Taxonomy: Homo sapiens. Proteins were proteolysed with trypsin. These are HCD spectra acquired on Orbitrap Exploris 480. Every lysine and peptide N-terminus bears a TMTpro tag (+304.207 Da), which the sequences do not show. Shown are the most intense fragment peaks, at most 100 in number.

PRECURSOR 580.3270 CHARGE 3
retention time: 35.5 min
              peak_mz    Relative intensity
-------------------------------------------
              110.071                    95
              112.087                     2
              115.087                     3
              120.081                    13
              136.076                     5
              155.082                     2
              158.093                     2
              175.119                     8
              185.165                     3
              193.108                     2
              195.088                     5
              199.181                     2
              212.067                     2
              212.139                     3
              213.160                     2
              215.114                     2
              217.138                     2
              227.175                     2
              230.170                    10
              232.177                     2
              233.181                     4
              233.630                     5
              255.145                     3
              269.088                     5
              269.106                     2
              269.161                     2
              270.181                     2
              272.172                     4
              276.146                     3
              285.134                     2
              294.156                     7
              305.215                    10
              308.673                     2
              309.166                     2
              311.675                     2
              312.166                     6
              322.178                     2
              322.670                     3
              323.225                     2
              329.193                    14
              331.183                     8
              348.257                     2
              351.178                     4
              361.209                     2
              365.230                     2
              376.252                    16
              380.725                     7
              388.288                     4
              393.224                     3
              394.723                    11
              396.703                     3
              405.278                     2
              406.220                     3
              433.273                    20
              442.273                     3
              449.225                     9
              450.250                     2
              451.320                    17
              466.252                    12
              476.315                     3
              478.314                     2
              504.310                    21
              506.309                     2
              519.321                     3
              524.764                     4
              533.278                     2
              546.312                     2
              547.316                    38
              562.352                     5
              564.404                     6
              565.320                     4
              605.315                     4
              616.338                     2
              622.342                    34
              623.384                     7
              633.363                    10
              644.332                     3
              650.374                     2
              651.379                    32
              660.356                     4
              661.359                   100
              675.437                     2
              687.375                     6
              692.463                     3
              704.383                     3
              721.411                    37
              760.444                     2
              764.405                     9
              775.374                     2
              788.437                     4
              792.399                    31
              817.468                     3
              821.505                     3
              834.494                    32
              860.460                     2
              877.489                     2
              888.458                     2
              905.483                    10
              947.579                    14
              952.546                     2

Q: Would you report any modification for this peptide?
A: None to report.

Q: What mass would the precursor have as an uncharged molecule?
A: 1737.959 Da, the result of (m/z minus 1.00728) times 3.

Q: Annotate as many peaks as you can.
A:
y1 +R: 175.119
y2 +P: 272.172
y3 +G: 329.193
y4 +H: 466.252
y4(2+): 233.630
y5 +V: 565.320
y6 +G: 622.342
y6(2+): 311.675
y7 +V: 721.411
y7(2+): 361.209
y8 +L: 834.494
y9 +L: 947.579
b1 +A: 376.252
b2 +G: 433.273
b3 +N: 547.316
b4 +N: 661.359
b5 +M: 792.399
b6 +L: 905.483
y1-17: 158.093
y2-17: 255.145
y3-17: 312.166
y4-17: 449.225
y6-17: 605.315
y7-17: 704.383
y8-17: 817.468
b4-17: 644.332
b5-17: 775.374
b6-17: 888.458
a1: 348.257
a2: 405.278
a3: 519.321
a4: 633.363
a5: 764.405
a6: 877.489
int GP: 155.082
int LV-28: 185.165
int HG: 195.088
int LL-28: 199.181
int LV: 213.160
int LL: 227.175
int LVG: 270.181
int GVH: 294.156
int GVHG: 351.178
int VGVH: 393.224
immonium H: 110.071
immonium R-17: 112.087
tag ion: 305.215

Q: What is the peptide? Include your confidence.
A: AGNNMLLVGVHGPR
Assignment confidence: 99%

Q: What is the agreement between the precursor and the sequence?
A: The expected m/z is 580.3284, making the error -2.4 ppm.